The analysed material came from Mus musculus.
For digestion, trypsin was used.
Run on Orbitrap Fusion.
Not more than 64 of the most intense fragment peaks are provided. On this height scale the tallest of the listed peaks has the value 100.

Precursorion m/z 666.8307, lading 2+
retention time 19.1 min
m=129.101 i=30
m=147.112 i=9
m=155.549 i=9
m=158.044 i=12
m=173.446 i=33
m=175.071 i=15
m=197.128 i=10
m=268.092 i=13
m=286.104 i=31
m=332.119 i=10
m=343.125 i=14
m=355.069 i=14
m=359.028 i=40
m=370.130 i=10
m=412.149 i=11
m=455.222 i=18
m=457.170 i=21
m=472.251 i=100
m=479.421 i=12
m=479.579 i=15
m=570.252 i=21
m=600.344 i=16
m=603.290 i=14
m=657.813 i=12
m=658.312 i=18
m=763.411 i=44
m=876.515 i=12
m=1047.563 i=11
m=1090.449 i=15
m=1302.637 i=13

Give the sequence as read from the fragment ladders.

The 2+ precursor ion, m/z 666.8307, has neutral mass 1331.647 Da.

y series, read from the C-terminus, beginning at water plus a proton (19.018):
y1 147.112: +128.094 = K
y? 472.251: +325.139 = an open gap
y? 600.344: +128.093 = K
y? 763.411: +163.067 = Y
y? 1047.563: +284.152 = tentatively Q + R, order unknown
Last y ion to MH+: 285.09 = an open gap

With a proton (1.007) as the starting point, the b ladder from the N-terminus reads:
b1 158.044: +157.037 = E with the terminal +27.99
b2 286.104: +128.060 = Q
b3 343.125: +57.021 = G
b4 457.170: +114.045 = N
b5 570.252: +113.082 = L/I

These singly charged ions give only part of the sequence: (+27.99)-EQGNLYK[gap 325.139]K. Read L as L or I.

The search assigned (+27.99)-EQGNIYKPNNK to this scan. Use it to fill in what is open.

Gap 325.139 -> PNN (325.139)
The whole peptide comes to 1331.647 Da, against 1331.647 measured.

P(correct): 0.90
Peaks accounted for: y1-H2O+ 129.101 | y1+ 147.112 | b1+ 158.044 | b2-H2O+ 268.092 | b2+ 286.104 | b3+ 343.125 | y4-NH3+ 455.222 | b4+ 457.170 | y4+ 472.251 | b5+ 570.252 | y5+ 600.344 | parent-NH3++ 658.312 | y6+ 763.411 | y9+ 1047.563